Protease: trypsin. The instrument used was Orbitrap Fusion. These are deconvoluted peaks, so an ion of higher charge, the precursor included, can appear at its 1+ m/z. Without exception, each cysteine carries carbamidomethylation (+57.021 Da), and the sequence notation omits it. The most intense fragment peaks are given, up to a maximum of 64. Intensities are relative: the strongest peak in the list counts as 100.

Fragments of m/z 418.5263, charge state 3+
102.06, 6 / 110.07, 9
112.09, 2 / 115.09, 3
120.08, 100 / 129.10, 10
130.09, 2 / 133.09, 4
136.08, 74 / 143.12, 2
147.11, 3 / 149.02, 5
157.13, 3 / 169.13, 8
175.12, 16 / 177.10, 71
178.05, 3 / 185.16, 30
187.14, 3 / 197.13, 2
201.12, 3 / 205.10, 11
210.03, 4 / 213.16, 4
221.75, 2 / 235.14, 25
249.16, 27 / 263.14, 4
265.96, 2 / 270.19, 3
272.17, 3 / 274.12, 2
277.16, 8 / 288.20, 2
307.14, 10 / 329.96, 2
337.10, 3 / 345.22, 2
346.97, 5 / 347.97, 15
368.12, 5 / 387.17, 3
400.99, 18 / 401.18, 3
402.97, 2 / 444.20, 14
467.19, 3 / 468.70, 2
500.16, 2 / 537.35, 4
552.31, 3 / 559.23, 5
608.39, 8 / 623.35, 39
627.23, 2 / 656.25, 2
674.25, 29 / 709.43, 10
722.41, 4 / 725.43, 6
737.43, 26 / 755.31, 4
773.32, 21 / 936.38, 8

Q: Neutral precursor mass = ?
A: With 1.00728 as the proton mass, (m/z − 1.00728) × 3 = 1252.557 Da.

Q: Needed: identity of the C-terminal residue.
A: K = lysine.

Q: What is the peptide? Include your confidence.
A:
* GFIYVDDHCK (very high, 99%)

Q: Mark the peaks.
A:
* 120.08 = Imm-F
* 136.08 = Imm-Y
* 177.10 = a2
* 674.25 = y5
* 249.16 = int IY-CO
* 235.14 = int YV-CO
* 773.32 = y6
* 444.20 = y3
* 205.10 = b2
* 307.14 = y2
* 129.10 = y1-H2O
* 110.07 = Imm-H
* 277.16 = int IY
* 936.38 = y7
* 559.23 = y4
* 368.12 = int DDH
* 263.14 = int YV
* 755.31 = y6-H2O
* 387.17 = y6 2+
* 467.19 = int VDDH
* 147.11 = y1
* 468.70 = y7 2+
* 656.25 = y5-H2O
* 130.09 = y1-NH3

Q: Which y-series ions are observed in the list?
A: y1, y2, y3, y4, y5, y6 and y7.

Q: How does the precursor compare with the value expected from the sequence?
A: The m/z calculates to 418.5255, so the error is +1.9 ppm.